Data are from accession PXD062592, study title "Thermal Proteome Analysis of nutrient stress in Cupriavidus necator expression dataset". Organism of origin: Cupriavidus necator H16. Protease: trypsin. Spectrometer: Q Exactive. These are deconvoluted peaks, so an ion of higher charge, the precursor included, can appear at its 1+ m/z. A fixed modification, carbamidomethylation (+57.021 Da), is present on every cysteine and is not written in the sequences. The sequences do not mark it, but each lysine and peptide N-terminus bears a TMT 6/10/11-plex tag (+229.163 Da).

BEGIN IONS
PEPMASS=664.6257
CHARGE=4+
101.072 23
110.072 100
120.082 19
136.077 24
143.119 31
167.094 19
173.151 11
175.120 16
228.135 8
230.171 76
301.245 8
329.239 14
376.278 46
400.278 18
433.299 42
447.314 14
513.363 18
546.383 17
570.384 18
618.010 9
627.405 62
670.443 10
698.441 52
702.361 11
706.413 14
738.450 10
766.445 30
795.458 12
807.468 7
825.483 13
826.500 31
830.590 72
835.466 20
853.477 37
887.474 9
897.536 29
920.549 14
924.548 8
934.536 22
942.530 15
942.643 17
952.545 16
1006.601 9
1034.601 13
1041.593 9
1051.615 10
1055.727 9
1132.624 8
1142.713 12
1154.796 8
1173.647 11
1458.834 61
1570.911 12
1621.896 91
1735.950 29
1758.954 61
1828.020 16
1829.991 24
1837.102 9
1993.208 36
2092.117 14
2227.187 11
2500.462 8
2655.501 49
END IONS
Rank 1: VALGGAQAHYGIRPDLTCLGK [99%]
Elemental formula: C112[13C]8H197N31[15N]2O32S
Calculated mass: 2654.4732 Da
Mass error: +0.2 ppm
Matched intensity: 64%
From protein: Glutamate-1-semialdehyde 2,1-aminomutase (hemL, Q0KDN9)
Position in protein: 250-270
Marked peaks: [(101.072, "imm. Q"), (110.072, "imm. H"), (136.077, "imm. Y"), (228.135, "int. LGG"), (230.171, "whole tag"), (301.245, "a1"), (329.239, "b1"), (376.278, "y1"), (400.278, "b2"), (433.299, "y2"), (513.363, "b3"), (546.383, "y3"), (570.384, "b4"), (627.405, "b5"), (670.443, "a6"), (698.441, "b6"), (706.413, "y4"), (807.468, "y5"), (826.500, "b7"), (897.536, "b8"), (920.549, "y6"), (1006.601, "a9"), (1034.601, "b9"), (1132.624, "y8"), (1458.834, "y11"), (1621.896, "y12"), (1735.950, "b15"), (1758.954, "y13"), (1829.991, "y14"), (2092.117, "b18-H2O"), (2655.501, "p")]